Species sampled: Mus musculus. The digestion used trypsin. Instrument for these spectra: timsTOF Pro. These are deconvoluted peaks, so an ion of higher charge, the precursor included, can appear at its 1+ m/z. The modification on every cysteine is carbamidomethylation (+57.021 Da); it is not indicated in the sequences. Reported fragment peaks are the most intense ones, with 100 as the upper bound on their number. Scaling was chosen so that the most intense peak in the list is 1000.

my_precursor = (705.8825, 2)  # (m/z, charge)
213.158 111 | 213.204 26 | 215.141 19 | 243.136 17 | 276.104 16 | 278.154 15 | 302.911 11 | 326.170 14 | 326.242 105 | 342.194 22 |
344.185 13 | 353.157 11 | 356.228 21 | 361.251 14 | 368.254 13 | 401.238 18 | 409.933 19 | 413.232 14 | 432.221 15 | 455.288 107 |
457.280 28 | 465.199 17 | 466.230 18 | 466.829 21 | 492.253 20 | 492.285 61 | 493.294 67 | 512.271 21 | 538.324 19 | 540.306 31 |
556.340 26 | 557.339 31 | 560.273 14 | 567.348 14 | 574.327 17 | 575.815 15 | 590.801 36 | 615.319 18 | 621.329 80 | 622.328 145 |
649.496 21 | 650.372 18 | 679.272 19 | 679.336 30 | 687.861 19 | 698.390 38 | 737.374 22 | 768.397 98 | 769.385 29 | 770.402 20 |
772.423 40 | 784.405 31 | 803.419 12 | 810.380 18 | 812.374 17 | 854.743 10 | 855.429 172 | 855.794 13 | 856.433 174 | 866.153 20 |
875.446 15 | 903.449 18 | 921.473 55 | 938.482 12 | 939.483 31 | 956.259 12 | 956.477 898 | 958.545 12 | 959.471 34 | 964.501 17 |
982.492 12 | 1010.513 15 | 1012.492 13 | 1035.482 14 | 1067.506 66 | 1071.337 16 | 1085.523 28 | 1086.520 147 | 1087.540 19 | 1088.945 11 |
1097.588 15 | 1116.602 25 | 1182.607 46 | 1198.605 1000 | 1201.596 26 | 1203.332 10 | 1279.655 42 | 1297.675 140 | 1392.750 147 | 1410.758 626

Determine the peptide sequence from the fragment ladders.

Charge 2+ and m/z 705.8825 put the neutral mass of the precursor at 1409.750 Da.

y fragments, read from the C-terminus, starting with one water and one proton (19.018):
y2 278.154: +259.136 = a mass that would fit K + M
y 492.285: +214.131 = a mass that would fit L/I + T
y 621.329: +129.044 = E
y 768.397: +147.068 = F
y 855.429: +87.032 = S
y 956.477: +101.048 = T
y 1085.523: +129.046 = E
y 1198.605: +113.082 = L/I
y 1297.675: +99.070 = V
Remainder from the last y ion to MH+: 113.08 = L/I

b ions in order from the N-terminus, measured from a proton (1.007):
b2 213.158: +212.151 = a mass that would fit L/I + V
b3 326.242: +113.084 = L/I
b4 455.288: +129.046 = E
b5 556.340: +101.052 = T

What the steps support is LVLETSFE{214.131}{259.136}; they leave the rest open. Leu and Ile weigh the same, so both are written L.

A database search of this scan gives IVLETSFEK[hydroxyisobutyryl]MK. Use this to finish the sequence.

K[hydroxyisobutyryl] weighs 214.132, for the gap of 214.131.
MK weighs 259.135, for the gap of 259.136.
Calculated mass 1409.748 Da; observed 1409.750 Da.

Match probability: 0.90
Peak assignments: 213.158 -> b2, 215.141 -> int LE-CO, 243.136 -> int LE, 278.154 -> y2, 326.170 -> int EK[hydroxyisobutyryl]-H2O, 326.242 -> b3, 344.185 -> int EK[hydroxyisobutyryl], 455.288 -> b4, 465.199 -> int ETSF, 492.285 -> y3, 538.324 -> b5-H2O, 556.340 -> b5, 590.801 -> y9-H2O++, 621.329 -> y4, 768.397 -> y5, 772.423 -> b7-H2O, 855.429 -> y6, 856.433 -> y6 iso1, 956.477 -> y7, 1067.506 -> y8-H2O, 1085.523 -> y8, 1198.605 -> y9, 1279.655 -> y10-H2O, 1297.675 -> y10, 1410.758 -> prec